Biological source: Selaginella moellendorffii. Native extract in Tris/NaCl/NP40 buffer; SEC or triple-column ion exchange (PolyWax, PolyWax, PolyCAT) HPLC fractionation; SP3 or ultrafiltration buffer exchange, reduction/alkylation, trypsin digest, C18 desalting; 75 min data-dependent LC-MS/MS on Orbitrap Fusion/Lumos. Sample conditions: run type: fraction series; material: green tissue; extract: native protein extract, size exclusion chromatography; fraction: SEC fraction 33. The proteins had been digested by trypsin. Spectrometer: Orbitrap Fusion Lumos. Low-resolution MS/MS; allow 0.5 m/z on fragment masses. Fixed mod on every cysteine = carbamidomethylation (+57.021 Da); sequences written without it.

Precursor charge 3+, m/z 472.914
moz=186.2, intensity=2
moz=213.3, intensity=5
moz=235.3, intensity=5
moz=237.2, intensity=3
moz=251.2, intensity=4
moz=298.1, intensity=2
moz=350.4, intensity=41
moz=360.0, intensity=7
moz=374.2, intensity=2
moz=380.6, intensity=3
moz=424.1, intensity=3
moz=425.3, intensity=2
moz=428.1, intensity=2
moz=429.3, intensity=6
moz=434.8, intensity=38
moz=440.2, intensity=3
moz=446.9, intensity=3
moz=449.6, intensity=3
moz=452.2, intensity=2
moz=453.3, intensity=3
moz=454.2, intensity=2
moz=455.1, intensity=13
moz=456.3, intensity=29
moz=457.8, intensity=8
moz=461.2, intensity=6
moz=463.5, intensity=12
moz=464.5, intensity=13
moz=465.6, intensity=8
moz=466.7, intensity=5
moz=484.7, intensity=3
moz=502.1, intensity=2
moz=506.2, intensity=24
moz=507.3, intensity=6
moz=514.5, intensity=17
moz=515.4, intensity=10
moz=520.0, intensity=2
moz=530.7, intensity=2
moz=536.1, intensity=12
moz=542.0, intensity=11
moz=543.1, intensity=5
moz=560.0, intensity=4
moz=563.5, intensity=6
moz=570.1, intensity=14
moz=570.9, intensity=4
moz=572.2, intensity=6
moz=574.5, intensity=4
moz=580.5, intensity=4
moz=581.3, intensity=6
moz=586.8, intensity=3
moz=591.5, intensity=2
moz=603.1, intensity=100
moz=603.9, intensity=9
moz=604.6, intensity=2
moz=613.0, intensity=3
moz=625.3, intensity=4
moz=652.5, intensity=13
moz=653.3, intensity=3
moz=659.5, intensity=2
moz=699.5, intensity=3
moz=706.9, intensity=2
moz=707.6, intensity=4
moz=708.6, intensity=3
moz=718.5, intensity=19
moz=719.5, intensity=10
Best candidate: no confident match
Measured neutral mass: 1415.720 Da